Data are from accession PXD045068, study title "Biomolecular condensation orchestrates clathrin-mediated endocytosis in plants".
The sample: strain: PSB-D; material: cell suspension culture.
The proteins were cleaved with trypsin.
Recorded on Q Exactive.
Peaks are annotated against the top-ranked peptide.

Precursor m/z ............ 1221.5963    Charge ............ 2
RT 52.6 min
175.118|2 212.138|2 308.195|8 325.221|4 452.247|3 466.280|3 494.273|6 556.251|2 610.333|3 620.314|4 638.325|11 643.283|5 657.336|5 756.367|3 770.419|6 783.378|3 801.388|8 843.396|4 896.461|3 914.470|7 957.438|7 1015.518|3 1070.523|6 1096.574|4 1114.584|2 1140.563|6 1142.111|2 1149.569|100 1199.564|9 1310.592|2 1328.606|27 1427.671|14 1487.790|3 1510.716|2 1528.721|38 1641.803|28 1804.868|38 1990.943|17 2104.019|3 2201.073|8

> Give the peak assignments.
{"175.118": "y1", "308.195": "int(PPL)", "452.247": "b5", "494.273": "int(PPLW)", "556.251": "y4", "610.333": "a6", "620.314": "b6-H2O", "638.325": "b6", "643.283": "y5", "657.336": "int(PPLWY)", "756.367": "y6", "770.419": "int(PPLWYI)", "783.378": "b7-H2O", "801.388": "b7", "843.396": "y7", "896.461": "b8-H2O", "914.470": "b8", "957.438": "y8", "1015.518": "b9", "1070.523": "y9", "1096.574": "b10-H2O", "1114.584": "b10", "1140.563": "y19-H2O^2", "1149.569": "y19^2", "1199.564": "y10", "1310.592": "y11-H2O", "1328.606": "y11", "1427.671": "y12", "1510.716": "y13-H2O", "1528.721": "y13", "1641.803": "y14", "1804.868": "y15", "1990.943": "y16", "2104.019": "y17", "2201.073": "y18"}

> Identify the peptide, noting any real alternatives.
GSPPLWYITVEELNSLSSYMR
Confidence in the match: probable, 90%